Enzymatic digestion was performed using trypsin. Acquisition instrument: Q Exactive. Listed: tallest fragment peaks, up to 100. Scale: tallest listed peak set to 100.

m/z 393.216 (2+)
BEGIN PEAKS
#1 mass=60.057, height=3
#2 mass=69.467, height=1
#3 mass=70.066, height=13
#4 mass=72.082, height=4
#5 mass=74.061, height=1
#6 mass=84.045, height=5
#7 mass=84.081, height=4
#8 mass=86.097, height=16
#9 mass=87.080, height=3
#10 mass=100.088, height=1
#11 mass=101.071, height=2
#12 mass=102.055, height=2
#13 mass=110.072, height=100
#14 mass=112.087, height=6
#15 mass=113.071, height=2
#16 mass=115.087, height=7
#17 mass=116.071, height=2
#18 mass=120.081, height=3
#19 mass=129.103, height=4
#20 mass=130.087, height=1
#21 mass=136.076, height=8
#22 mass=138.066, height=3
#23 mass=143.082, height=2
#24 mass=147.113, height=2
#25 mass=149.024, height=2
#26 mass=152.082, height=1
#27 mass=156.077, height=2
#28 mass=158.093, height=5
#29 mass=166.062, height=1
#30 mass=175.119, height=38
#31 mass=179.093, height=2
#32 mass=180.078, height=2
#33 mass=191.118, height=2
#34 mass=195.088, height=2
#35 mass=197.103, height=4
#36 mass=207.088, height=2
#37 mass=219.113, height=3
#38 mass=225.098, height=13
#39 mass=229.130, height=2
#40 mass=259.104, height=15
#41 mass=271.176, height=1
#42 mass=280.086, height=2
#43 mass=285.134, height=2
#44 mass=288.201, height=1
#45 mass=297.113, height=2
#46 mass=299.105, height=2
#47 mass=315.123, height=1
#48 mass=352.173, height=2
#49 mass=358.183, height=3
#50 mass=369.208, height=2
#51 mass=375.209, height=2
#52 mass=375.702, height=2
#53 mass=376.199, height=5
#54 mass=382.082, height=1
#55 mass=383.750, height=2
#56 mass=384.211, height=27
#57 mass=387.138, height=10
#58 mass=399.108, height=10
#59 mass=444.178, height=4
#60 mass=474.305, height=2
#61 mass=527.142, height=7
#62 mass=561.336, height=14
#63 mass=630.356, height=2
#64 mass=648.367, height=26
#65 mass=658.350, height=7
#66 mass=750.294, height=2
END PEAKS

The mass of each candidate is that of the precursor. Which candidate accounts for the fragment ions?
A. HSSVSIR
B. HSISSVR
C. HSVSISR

Answer: A
b and y ions that find a matching peak: 6 for A, 4 for B and 4 for C.

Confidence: 0.99
Ion assignments: {"72.082": "Imm-V", "86.097": "Imm-L/I", "110.072": "Imm-H", "112.087": "Imm-R-NH3", "158.093": "y1-NH3", "175.119": "y1", "197.103": "a2", "207.088": "b2-H2O", "225.098": "b2", "271.176": "y2-NH3", "288.201": "y2", "384.211": "prec-H2O++", "474.305": "y4", "561.336": "y5", "630.356": "y6-H2O", "648.367": "y6"}